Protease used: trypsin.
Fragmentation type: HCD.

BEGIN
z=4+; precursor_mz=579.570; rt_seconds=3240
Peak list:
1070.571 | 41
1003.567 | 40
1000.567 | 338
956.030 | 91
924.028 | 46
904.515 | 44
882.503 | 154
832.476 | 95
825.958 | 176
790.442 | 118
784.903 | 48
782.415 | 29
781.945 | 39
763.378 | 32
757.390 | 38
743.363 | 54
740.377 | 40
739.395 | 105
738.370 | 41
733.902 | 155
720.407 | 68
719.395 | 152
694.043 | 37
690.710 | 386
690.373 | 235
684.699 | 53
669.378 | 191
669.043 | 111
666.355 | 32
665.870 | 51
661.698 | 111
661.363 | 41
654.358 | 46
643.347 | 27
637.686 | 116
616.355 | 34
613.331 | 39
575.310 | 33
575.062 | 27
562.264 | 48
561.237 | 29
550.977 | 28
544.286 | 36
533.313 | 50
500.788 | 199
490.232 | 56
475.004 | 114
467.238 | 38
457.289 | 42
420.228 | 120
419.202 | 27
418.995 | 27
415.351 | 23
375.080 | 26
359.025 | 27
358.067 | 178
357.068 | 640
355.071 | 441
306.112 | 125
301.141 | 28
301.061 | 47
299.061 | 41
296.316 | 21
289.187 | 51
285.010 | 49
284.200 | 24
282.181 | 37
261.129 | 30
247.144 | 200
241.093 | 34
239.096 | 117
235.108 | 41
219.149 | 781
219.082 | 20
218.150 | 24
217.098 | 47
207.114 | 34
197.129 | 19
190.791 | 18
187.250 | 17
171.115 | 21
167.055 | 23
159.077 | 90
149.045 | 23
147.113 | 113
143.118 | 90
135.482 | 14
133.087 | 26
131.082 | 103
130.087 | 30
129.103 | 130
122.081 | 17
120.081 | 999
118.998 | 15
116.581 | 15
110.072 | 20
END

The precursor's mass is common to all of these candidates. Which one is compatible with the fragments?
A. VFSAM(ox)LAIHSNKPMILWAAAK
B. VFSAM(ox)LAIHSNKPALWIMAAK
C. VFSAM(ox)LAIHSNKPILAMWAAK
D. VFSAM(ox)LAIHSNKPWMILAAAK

B, namely VFSAM(ox)LAIHSNKPALWIMAAK.

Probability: 0.99
Peak labels: imm(F) at 120.081; a2 at 219.149; y19+++ isotope at 690.710; y9 at 1000.567; y19+++ at 690.373; b2 at 247.144; y9++ at 500.788; y15++ at 825.958; y13++ at 733.902; y16++ at 882.503; y6 at 719.395; y1-H2O at 129.103; SAM(ox) internal at 306.112; y4 at 420.228; y14++ at 790.442; y17+++ at 637.686; y1 at 147.113; y20+++ at 739.395; SA-CO internal at 131.082; y7 at 832.476; y17++ at 956.030; SA internal at 159.077; y3 at 289.187; y5 at 533.313; FS-H2O internal at 217.098; y17-CH4SO++ at 924.028; FS internal at 235.108; y18+++ at 661.363; HSNK internal at 467.238; PAL internal at 282.181; FS-CO internal at 207.114; parent-NH3++++ at 575.310; y1-NH3 at 130.087; M(ox)L internal at 261.129; y15+++ at 550.977; parent-H2O++++ at 575.062; y2 at 218.150; imm(H) at 110.072; AM(ox) internal at 219.082